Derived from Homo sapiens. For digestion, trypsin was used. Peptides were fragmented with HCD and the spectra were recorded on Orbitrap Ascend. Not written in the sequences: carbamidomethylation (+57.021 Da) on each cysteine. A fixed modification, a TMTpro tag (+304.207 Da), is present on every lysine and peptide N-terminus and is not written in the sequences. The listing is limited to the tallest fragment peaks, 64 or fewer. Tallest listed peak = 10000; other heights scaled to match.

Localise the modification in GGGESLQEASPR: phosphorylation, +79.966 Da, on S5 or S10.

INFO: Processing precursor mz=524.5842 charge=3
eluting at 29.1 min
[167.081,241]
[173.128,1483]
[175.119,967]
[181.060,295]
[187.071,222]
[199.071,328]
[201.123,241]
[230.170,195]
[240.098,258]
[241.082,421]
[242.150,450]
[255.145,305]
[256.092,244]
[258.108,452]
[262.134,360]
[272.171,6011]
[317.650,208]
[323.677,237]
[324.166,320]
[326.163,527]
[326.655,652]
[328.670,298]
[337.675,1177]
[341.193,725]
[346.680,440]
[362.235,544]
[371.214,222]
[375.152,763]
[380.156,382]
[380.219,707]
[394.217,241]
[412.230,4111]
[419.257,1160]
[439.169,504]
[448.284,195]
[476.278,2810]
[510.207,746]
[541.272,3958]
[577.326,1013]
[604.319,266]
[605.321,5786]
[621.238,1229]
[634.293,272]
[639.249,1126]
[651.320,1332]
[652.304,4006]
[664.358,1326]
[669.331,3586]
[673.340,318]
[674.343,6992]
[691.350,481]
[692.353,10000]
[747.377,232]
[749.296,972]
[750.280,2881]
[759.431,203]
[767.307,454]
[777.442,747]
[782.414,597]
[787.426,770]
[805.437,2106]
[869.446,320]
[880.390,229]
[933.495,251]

The modification is assigned to S10: GGGESLQEAS(+79.97)PR. The fragment evidence, y5 at 639.249, b5 at 692.353 and b6 at 805.437, agrees with S10 but not with S5.

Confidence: 99%
Matched peaks:
ion	m/z
y1	175.119
y2	272.171
y3	439.169
y4	510.207
y5	639.249
y6	767.307
y7	880.390
b1	362.235
b2	419.257
b3	476.278
b4	605.321
b5	692.353
b6	805.437
b7	933.495
y2-NH3	255.145
y3-H3PO4	341.193
y4-H3PO4	412.230
y5-H3PO4	541.272
y5-H2O	621.238
y6-H3PO4	669.331
y6-H2O	749.296
y6-NH3	750.280
y6-H2O++	375.152
y7-H3PO4	782.414
y8-H3PO4	869.446
b5-H2O	674.343
b6-H2O	787.426
a3	448.284
a4	577.326
a5	664.358
a6	777.442
int. SL-CO	173.128
int. GE	187.071
int. SL	201.123
int. QE-H2O	240.098
int. LQ	242.150
int. QE	258.108